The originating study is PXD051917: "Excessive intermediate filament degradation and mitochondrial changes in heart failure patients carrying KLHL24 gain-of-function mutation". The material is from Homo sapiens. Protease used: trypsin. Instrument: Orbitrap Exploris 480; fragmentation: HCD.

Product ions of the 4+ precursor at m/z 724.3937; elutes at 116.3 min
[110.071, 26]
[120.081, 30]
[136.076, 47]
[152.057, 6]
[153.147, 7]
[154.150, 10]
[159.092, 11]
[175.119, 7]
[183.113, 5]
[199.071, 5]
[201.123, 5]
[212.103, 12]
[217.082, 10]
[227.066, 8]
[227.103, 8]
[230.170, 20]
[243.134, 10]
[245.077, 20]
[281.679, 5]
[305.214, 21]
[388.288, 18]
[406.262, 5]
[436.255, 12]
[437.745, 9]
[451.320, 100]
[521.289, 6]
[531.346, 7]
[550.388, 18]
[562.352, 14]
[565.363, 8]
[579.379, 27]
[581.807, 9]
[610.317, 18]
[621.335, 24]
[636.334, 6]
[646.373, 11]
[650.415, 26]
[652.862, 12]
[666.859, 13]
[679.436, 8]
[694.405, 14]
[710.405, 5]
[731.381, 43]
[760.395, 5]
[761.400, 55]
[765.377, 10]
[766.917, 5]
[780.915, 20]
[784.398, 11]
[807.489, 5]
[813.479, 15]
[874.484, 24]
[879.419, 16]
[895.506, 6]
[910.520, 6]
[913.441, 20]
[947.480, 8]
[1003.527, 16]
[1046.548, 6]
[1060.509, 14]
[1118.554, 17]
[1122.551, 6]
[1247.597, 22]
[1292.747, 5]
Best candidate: (+304.21)-ELYLSHN(+0.98)GIEVIEGLENNNK(+304.21) (prob. 0.80); alternatively other (prob. 0.20)
Matched peaks: 451.320 y1; 565.363 y2; 710.405 b3; 910.520 b5; 581.807 b7²⁺; 610.317 b8²⁺; 666.859 b9²⁺; 731.381 b10²⁺; 780.915 b11²⁺; 406.262 a1; 110.071 imm. H; 136.076 imm. Y; 305.214 whole tag